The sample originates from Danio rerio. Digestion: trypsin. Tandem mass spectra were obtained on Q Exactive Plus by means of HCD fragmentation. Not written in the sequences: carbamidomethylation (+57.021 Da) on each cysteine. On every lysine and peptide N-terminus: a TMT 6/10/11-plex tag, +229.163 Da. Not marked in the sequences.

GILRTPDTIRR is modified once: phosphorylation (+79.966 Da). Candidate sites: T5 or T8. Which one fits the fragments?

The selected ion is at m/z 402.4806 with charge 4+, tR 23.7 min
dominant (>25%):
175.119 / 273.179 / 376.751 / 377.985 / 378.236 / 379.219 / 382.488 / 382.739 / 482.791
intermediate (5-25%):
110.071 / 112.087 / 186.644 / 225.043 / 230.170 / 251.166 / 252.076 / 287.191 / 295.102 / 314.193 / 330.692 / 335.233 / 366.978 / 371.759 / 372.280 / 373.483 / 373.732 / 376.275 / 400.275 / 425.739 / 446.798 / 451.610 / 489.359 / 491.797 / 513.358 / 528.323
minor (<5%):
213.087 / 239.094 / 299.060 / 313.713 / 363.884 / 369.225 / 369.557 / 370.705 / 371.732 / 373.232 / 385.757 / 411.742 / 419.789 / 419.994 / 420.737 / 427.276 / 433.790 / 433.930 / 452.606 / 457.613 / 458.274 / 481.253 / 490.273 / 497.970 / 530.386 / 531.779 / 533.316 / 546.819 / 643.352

Ion(s) y4²⁺ at 273.179, y6²⁺ at 379.219 and b5²⁺ at 425.739: match for T5, no match for T8. The modification is placed on T5, which gives GILRT[+79.9663]PDTIRR.

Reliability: near certain, 99%
Annotation:
m/z 377.99: parent-H3PO4⁴⁺
m/z 273.18: y4²⁺
m/z 378.24: parent-H3PO4⁴⁺ 13C
m/z 376.75: b5-H3PO4²⁺
m/z 379.22: y6²⁺
m/z 482.79: b7-H3PO4²⁺
m/z 175.12: y1
m/z 400.28: b2
m/z 335.23: b4²⁺
m/z 314.19: y2-NH3
m/z 112.09: immonium R-NH3
m/z 230.17: intact tag
m/z 287.19: b1
m/z 513.36: b3
m/z 425.74: b5²⁺
m/z 372.28: a2
m/z 528.32: y4-NH3
m/z 330.69: y5²⁺
m/z 427.28: y3-NH3
m/z 531.78: b7²⁺
m/z 533.32: b8-H3PO4²⁺
m/z 420.74: y7-H3PO4²⁺
m/z 213.09: internal PD
m/z 370.71: y6-NH3²⁺
m/z 643.35: y5-NH3